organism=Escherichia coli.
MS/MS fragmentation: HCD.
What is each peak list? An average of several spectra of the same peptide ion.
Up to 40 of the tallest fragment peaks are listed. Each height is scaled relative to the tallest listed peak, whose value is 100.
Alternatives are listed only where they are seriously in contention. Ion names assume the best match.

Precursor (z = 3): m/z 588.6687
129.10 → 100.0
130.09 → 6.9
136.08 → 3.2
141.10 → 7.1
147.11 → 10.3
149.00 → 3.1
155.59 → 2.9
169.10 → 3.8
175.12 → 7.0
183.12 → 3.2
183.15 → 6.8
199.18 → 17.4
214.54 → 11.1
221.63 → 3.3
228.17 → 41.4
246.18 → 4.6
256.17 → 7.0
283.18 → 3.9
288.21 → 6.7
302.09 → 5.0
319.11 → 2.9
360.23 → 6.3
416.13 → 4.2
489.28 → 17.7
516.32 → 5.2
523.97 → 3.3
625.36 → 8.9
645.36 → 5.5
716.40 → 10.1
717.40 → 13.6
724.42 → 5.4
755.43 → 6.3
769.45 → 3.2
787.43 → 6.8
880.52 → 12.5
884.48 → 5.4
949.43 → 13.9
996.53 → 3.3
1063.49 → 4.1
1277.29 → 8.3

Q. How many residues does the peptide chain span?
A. It has 16 residues.

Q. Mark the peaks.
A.
129.10 → a1
130.09 → y1-NH3
141.10 → int. PA-CO
147.11 → y1
169.10 → int. PA
228.17 → a2
246.18 → y2
256.17 → b2
283.18 → int. PGK
360.23 → y3
516.32 → y5
645.36 → y6
716.40 → y7
787.43 → y8
880.52 → b7
884.48 → y9

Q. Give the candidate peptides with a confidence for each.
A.
* (cam)-VVWRPGKPAAEGVNVK (high, 98%)

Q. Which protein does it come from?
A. Small ribosomal subunit biogenesis GTPase RsgA (rsgA, P39286), residues 79 to 94.

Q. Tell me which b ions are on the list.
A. b2 and b7.

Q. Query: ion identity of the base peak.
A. m/z 129.10: a1, the first residue (V), charge 1+, minus CO.